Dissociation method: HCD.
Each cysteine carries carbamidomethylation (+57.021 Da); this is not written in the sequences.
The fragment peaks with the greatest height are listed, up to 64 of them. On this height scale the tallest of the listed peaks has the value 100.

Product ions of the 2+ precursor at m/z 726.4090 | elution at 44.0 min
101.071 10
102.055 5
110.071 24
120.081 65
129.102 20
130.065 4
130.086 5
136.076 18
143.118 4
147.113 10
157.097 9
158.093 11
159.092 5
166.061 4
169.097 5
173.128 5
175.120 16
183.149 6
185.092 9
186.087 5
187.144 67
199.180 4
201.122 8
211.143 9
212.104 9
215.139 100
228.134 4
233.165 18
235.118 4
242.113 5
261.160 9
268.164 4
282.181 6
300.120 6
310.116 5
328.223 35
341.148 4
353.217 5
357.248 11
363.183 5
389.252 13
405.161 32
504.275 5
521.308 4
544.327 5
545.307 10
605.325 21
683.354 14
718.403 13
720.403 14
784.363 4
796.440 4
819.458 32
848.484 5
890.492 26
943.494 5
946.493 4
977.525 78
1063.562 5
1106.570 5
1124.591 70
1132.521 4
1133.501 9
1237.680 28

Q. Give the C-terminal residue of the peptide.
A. That is arginine (R).

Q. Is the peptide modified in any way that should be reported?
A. No.

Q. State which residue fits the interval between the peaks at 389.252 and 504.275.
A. Gap 115.023: aspartate (D), residue mass 115.027.

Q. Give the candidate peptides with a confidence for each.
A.
1. TLLFSATLTDTLR - 0.99

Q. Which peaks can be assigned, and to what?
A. 175.120: y1+, 389.252: y3+, 504.275: y4+, 605.325: y5+, 718.403: y6+, 819.458: y7+, 890.492: y8+, 977.525: y9+, 1124.591: y10+, 1237.680: y11+, 215.139: b2+, 328.223: b3+, 1063.562: b10+, 158.093: y1-NH3+, 1106.570: y10-H2O+, 187.144: a2+, 233.165: LF-CO internal, 261.160: LF internal, 120.081: immonium F

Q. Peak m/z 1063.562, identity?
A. That peak, m/z 1063.562, is b10+: the first 10 residues (TLLFSATLTD), charge 1+.

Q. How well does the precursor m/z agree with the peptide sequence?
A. The theoretical m/z is 726.4088, which gives an error of +0.2 ppm.